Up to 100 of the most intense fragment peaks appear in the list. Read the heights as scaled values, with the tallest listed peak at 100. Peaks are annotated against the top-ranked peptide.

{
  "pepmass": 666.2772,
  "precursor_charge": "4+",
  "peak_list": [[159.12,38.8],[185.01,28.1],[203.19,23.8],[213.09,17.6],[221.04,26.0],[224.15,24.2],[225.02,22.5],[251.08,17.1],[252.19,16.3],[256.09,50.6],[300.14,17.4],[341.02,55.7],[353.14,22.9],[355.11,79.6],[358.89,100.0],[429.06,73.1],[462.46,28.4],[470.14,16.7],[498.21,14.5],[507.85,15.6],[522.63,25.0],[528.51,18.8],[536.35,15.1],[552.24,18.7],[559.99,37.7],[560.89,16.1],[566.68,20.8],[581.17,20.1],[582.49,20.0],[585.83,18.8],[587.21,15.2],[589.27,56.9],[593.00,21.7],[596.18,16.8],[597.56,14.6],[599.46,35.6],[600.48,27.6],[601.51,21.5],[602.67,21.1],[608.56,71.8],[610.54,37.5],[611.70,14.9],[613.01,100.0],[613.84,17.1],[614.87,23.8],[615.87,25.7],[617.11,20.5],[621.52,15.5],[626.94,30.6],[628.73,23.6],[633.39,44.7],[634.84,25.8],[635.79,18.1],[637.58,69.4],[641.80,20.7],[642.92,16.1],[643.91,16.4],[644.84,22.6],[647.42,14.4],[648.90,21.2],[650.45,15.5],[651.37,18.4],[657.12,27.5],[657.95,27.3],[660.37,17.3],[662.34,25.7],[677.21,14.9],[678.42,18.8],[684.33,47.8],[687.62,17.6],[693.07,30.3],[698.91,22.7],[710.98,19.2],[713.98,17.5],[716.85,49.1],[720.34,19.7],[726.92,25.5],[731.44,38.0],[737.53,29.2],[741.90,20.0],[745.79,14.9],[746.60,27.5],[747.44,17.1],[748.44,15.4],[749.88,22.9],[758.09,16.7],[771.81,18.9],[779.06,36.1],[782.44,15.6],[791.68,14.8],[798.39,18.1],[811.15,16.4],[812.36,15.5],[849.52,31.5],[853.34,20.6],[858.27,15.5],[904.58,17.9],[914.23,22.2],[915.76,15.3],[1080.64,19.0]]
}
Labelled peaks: 256.09 y2 +TK(+8); 355.11 y3 +V; 470.14 y4 +D; 599.46 y5 +E; 741.90 y12++; 720.34 b6; 849.52 b7 +E; 853.34 y8-H3PO4; 559.99 y10-H3PO4++; 693.07 y12-H3PO4++; 213.09 b2-H2O; 610.54 b11-H3PO4++; 203.19 a2; 300.14 b3-H2O or y5++; 782.44 y7-H3PO4 or y19+++
Call: ETSVS(ph)K(+8)EDTDHEEK(+8)AS(ph)NEDVTK(+8)
Match confidence: 35%
Other candidates: ETS(ph)VSK(+8)EDTDHEEK(+8)AS(ph)NEDVTK(+8) (confidence 25%); ET(ph)SVSK(+8)EDTDHEEK(+8)AS(ph)NEDVTK(+8) (confidence 15%); ETS(ph)VS(ph)K(+8)EDTDHEEK(+8)ASNEDVTK(+8) (confidence 5%)
Positional isomers that this scan does not fully resolve.

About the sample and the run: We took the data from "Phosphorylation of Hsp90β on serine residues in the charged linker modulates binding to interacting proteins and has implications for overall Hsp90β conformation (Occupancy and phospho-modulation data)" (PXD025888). The biological material was derived from Homo sapiens. Source instrument: Orbitrap Fusion. MS2 resolution: low (0.5 m/z tolerance).